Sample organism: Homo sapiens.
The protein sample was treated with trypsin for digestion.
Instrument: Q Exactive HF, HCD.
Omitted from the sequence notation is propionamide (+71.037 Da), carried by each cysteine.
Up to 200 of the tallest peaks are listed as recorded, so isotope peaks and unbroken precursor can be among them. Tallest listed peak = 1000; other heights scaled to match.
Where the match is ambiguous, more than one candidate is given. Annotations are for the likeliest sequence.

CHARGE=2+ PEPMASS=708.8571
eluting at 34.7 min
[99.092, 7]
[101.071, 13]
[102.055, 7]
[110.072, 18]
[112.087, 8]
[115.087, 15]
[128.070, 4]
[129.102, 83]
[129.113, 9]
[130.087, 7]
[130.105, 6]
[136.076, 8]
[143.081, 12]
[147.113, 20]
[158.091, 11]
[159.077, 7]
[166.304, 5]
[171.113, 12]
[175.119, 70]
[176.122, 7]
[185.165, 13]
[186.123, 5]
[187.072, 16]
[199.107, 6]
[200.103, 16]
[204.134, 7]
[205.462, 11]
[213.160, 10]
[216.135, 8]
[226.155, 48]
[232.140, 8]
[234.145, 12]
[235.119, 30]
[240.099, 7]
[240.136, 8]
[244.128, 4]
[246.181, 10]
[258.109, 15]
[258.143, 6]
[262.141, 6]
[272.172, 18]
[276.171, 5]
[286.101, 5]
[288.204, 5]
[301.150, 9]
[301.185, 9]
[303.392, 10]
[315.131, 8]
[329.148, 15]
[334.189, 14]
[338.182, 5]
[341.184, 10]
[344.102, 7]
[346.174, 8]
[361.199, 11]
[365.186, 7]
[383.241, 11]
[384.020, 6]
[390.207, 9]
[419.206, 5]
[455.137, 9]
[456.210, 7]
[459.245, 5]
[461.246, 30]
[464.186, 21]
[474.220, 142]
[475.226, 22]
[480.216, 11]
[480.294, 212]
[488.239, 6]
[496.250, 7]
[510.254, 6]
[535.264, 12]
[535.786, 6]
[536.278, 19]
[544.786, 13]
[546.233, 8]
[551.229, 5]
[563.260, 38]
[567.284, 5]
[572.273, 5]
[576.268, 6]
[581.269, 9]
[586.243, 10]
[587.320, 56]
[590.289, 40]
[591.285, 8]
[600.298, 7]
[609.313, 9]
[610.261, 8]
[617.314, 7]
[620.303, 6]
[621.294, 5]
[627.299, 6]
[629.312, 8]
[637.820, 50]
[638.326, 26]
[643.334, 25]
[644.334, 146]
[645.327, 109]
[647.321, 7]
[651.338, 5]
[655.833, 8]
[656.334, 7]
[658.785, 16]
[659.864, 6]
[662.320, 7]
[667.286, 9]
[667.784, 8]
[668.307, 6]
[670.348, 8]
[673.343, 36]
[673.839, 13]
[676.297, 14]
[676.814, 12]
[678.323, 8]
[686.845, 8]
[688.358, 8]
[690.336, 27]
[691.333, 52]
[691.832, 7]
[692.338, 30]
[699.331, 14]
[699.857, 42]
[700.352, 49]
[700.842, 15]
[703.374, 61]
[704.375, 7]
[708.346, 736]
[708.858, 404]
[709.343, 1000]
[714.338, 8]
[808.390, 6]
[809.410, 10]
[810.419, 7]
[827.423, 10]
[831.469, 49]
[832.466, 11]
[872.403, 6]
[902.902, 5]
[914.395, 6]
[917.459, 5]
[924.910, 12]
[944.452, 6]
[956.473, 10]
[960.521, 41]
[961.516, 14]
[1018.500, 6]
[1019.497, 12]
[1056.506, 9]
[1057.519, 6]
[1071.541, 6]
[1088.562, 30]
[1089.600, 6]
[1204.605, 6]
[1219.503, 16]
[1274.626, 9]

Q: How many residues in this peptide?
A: The peptide has 13 residues.

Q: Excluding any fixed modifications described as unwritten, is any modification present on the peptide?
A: None to report.

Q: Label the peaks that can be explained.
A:
175.119  y1
390.207  y3
461.246  y4
590.289  y5
703.374  y6
831.469  y7
960.521  y8
1088.562  y9
544.786  y9^2+
609.313  y10^2+
1274.626  y11
637.820  y11^2+
673.343  y12^2+
143.081  b2
200.103  b3
329.148  b4
586.243  b6
714.338  b7
827.423  b8
956.473  b9
158.091  y1-NH3
572.273  y5-H2O
1071.541  y9-NH3
535.786  y9-H2O^2+
536.278  y9-NH3^2+
600.298  y10-H2O^2+
629.312  y11-NH3^2+
809.410  b8-H2O
115.087  a2
301.150  a4
699.857  precursor-H2O^2+
700.352  precursor-NH3^2+
708.858  precursor^2+
240.099  int AGE-H2O
258.109  int AGE
315.131  int GEQ
101.071  immonium Q
102.055  immonium E
112.087  immonium R-NH3
129.113  immonium R
176.122  y1 iso1
638.326  y11^2+ iso1
673.839  y12^2+ iso1
704.375  y6 iso1
810.419  b8-H2O iso1
832.466  y7 iso1
961.516  y8 iso1

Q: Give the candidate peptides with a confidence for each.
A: AAGEQEKLEATNR
Assignment confidence: 0.99
Could also be: none

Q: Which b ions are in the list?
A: b2, b3, b4, b6, b7, b8 and b9.